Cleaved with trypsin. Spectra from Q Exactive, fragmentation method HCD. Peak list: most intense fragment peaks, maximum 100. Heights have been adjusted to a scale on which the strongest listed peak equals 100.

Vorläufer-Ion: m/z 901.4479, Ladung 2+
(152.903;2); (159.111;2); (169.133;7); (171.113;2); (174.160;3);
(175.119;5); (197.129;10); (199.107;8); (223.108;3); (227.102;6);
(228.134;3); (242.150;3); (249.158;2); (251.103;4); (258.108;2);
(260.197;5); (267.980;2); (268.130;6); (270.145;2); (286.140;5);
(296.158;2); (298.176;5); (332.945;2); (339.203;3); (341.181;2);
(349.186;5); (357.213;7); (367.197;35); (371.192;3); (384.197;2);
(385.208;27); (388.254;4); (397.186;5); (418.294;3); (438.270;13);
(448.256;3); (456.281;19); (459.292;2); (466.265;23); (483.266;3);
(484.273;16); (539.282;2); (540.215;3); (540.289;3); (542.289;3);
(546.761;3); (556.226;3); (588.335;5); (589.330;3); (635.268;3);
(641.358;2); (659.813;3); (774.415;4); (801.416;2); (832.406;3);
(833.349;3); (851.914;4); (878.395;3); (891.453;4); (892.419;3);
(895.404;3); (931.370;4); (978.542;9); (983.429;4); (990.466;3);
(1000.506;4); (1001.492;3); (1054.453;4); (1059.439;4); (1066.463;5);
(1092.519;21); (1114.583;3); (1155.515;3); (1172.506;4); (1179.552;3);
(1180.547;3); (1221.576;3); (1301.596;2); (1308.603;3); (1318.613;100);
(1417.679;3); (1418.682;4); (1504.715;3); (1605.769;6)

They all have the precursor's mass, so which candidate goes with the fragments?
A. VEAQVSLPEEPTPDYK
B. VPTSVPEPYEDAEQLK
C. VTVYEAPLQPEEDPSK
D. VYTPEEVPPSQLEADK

VPTSVPEPYEDAEQLK, option B.

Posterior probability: 0.99
Annotated peaks: 169.133 -> a2; 171.113 -> int(PT-CO); 197.129 -> b2; 199.107 -> int(PT); 227.102 -> int(PE); 242.150 -> int(QL); 258.108 -> int(EQ); 260.197 -> y2; 268.130 -> int(PTS-H2O); 286.140 -> int(PTS); 298.176 -> b3; 357.213 -> a4; 367.197 -> b4-H2O; 371.192 -> int(EQL); 385.208 -> b4; 388.254 -> y3; 456.281 -> a5; 466.265 -> b5-H2O; 484.273 -> b5; 546.761 -> y9 2+; 588.335 -> y5; 659.813 -> y11 2+; 832.406 -> y7; 851.914 -> y15 2+; 1092.519 -> y9; 1221.576 -> y10; 1301.596 -> y11-NH3; 1318.613 -> y11; 1417.679 -> y12; 1418.682 -> y12 13C; 1504.715 -> y13; 1605.769 -> y14